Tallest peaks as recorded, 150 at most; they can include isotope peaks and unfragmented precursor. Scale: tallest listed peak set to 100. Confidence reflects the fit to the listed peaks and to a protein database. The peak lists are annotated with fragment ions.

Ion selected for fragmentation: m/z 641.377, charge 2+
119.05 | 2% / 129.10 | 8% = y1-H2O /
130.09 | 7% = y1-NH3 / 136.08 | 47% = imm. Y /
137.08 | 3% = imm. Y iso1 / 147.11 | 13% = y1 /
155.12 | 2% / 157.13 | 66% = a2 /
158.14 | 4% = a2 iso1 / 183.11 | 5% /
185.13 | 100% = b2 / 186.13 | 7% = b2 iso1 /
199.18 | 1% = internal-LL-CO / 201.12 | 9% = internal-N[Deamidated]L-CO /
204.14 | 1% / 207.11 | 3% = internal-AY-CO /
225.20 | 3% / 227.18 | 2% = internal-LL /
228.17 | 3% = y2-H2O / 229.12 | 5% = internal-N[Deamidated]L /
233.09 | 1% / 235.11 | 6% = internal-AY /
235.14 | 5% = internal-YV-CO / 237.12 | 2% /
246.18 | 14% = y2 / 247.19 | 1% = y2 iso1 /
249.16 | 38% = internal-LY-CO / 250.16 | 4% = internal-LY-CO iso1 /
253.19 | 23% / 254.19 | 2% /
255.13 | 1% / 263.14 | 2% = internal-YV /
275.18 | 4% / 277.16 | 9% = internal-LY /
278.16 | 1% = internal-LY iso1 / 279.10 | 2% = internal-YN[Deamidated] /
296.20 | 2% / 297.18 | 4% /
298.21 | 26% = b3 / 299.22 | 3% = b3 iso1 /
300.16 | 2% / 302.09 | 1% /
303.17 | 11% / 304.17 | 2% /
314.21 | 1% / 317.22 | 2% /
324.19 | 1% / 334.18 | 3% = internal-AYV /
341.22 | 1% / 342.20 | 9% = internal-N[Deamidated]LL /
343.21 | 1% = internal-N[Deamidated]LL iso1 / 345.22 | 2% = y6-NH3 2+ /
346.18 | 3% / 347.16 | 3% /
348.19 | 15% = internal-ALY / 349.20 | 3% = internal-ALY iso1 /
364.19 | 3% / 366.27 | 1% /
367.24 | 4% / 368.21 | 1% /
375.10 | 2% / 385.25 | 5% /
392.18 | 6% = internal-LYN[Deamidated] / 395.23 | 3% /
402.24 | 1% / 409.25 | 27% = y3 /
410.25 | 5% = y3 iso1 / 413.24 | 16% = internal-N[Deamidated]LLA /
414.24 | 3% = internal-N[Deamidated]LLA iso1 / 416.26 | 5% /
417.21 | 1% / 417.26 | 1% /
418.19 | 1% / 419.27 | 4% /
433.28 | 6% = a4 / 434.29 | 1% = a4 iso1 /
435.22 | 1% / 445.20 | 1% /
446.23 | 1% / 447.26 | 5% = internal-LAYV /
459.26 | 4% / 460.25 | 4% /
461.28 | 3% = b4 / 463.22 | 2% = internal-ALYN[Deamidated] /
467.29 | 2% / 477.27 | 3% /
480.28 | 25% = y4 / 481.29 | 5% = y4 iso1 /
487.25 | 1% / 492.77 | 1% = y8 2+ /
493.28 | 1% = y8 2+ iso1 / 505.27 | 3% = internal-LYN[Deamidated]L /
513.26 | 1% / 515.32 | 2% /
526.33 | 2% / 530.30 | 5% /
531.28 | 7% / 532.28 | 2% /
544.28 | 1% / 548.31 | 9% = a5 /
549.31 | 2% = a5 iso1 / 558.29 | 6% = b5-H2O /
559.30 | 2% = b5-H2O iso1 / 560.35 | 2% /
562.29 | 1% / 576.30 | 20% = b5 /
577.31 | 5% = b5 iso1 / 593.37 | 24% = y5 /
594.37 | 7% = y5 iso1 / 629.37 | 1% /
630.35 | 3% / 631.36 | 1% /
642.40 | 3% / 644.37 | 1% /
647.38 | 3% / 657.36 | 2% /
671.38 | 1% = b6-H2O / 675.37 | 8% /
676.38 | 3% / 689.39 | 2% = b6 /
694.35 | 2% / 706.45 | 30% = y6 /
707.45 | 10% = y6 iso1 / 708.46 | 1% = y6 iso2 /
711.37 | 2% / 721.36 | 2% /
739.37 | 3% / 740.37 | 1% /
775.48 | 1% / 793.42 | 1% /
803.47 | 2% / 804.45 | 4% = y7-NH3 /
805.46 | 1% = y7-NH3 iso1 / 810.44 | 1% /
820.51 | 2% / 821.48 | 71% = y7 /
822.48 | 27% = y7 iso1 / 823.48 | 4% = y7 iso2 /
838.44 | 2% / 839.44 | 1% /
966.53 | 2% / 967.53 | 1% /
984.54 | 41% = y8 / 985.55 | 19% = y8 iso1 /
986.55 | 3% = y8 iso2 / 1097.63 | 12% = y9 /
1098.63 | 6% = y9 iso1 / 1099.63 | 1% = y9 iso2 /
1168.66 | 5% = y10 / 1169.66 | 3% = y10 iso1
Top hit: LALYN[Deamidated]LLAYVK
Confidence in the match: almost certain
Mods: deamidation on N5
Monoisotopic mass: 1280.7380 Da
Source protein: Interferon-induced protein with tetratricopeptide repeats 5 (IFIT5, Q13325)
Location: 51-61
Species: Homo sapiens
Neutral mass: 1280.739 Da

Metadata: The sample comes from Homo sapiens. Digestion enzyme: trypsin. Fragmentation by HCD.